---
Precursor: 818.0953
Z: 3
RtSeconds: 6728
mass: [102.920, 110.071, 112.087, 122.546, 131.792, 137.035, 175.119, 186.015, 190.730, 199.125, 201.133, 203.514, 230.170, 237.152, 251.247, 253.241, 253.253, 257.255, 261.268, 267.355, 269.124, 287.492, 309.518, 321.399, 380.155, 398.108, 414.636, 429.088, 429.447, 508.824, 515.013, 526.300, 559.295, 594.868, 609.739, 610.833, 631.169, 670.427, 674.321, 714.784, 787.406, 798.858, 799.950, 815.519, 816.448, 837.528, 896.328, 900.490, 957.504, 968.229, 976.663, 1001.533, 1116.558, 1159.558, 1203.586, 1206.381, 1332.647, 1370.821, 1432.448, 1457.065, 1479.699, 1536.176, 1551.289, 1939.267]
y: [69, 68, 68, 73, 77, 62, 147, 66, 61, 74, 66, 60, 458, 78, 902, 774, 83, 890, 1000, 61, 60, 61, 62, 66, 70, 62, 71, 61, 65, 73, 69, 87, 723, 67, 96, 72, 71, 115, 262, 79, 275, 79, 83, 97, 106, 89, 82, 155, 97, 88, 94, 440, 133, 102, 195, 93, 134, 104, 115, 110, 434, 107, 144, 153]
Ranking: {"(+229.16)-AK(+229.16)EADFESDTLLDQQQR": "confident"}
Molecular formula: C99[13C]8H172N26[15N]2O37; Theoretical neutral mass: 2451.2647 Da; Mass error: -0.3 ppm; Matched intensity: 31%; Backbone bonds with an ion: 10 of 16; Protein match: Uncharacterized protein (MGAL_10B026829, A0A8B6HMS4); Organism: Mytilus galloprovincialis; Order taken from the database: A1-D5
Peaks accounted for:
112.087: R-NH3 immonium
175.119: y1
230.170: cleaved tag
559.295: y4
674.321: y5
787.406: y6
900.490: y7
1001.533: y8
1116.558: y9
1203.586: y10
1332.647: y11
1479.699: y12

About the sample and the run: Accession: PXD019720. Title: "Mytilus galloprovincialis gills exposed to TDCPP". Species sampled: Mytilus galloprovincialis. Conditions of this sample: run type: fraction series; material: gills; mixed conditions: control, solvent control (acetone) and TDCPP 10 µg/L at 7 and 28 days; extract: high pH reversed-phase peptide fraction; fraction: fraction 3. For digestion, trypsin was used. Instrument used: LTQ Orbitrap Elite.